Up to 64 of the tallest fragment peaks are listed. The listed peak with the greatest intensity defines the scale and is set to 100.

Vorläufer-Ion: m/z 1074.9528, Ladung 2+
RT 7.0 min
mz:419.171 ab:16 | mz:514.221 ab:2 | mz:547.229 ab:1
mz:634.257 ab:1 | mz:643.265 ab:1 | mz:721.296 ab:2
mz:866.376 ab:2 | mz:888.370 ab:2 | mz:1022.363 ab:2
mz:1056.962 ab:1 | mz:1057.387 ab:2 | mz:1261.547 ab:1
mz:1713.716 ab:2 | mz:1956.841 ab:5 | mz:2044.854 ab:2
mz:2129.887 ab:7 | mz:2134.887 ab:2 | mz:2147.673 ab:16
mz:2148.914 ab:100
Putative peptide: GAEGQAEGSTPDKEASSQPESS, 90%
Chemical formula: C84H133N25O41
Mass error: -8.4 ppm
Backbone bonds with an ion: 8 of 21
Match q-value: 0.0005
Source protein: cAMP-dependent protein kinase inhibitor gamma (Pkig, O70139)
Protein positions: 49-70
Organism: Mus musculus
Residues the ladder does not order: G1-A6, G8-T10, P11-A15, P19-E20
Annotated peaks:
mz:419.171 ab:16 y4 | mz:514.221 ab:2 b6 | mz:547.229 ab:1 y5
mz:634.257 ab:1 y6 | mz:643.265 ab:1 b7 | mz:721.296 ab:2 y7
mz:866.376 ab:2 n/a | mz:888.370 ab:2 b10 | mz:1022.363 ab:2 n/a
mz:1056.962 ab:1 n/a | mz:1057.387 ab:2 n/a | mz:1261.547 ab:1 y12
mz:1713.716 ab:2 b18-NH3 | mz:1956.841 ab:5 b20 | mz:2044.854 ab:2 n/a
mz:2129.887 ab:7 n/a | mz:2134.887 ab:2 n/a | mz:2147.673 ab:16 n/a
mz:2148.914 ab:100 precursor

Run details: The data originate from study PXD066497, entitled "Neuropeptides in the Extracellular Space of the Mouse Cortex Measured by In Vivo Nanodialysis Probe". Taxonomy: Mus musculus. Prep note: protease digestion skipped. The spectra were recorded on timsTOF Pro.